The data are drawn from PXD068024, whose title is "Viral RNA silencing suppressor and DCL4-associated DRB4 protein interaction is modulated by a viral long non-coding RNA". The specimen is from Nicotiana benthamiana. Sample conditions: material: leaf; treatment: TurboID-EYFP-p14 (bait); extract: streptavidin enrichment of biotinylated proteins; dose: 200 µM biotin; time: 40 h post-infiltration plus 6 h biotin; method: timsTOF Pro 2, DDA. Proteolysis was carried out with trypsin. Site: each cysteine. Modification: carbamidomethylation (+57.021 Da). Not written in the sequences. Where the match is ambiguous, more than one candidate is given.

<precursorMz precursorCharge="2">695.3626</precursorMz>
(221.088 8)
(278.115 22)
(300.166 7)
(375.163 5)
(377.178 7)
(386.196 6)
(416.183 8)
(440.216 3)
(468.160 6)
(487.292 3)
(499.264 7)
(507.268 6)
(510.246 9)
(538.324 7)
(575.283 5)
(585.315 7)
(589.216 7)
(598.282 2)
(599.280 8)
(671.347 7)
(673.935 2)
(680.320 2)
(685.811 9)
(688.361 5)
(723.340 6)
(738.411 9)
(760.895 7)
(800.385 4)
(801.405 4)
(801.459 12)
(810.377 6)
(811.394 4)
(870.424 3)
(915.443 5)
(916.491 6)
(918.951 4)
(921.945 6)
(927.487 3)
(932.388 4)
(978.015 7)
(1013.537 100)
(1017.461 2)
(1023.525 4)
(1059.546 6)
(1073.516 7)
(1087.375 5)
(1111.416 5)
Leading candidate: GYGVPDLNSAVAAR
Match probability: 99%
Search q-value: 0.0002
Precursor neutral mass: 1388.711 Da
Ion assignments:
221.09  b2
278.12  b3
300.17  y3-NH3
377.18  b4
487.29  y5
507.27  y10^2
585.32  y12^2
598.28  int(PDLNSA)
671.35  y7-NH3
688.36  y7
801.46  y8
916.49  y9
1013.54  y10
1073.52  b11